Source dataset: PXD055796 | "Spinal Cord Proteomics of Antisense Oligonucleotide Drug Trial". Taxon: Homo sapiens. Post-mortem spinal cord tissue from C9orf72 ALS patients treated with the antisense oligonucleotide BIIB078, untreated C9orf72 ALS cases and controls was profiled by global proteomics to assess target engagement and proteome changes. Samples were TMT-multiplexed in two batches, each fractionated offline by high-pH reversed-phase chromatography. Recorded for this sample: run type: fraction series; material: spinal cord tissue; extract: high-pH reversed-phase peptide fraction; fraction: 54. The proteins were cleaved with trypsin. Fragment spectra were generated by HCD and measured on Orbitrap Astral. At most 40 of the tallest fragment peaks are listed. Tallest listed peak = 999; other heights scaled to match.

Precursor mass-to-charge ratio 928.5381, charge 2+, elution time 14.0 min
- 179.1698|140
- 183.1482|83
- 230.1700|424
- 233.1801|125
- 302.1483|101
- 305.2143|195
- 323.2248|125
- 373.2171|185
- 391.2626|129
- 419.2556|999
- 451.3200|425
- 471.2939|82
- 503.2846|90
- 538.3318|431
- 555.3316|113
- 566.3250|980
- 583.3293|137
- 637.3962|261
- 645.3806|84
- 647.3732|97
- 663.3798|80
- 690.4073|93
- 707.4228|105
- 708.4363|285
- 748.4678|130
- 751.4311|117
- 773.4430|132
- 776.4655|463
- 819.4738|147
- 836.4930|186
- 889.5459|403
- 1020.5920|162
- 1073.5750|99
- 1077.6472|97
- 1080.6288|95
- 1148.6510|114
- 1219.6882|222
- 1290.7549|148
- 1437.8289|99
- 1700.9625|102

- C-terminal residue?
  Lysine, symbol K.

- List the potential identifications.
  1. (tmtpro)-NFPLLMQAWK(tmtpro) 99%

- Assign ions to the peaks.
  305.2143 = whole tag, 391.2626 = a1, 419.2556 = b1, 451.3200 = y1, 471.2939 = int(FPLL), 538.3318 = a2, 566.3250 = b2, 583.3293 = int(PLLMQ), 637.3962 = y2, 663.3798 = b3, 708.4363 = y3, 748.4678 = a4, 776.4655 = b4, 819.4738 = y4-NH3, 836.4930 = y4, 889.5459 = b5, 1020.5920 = b6, 1080.6288 = y6, 1148.6510 = b7, 1219.6882 = b8, 1290.7549 = y8, 1437.8289 = y9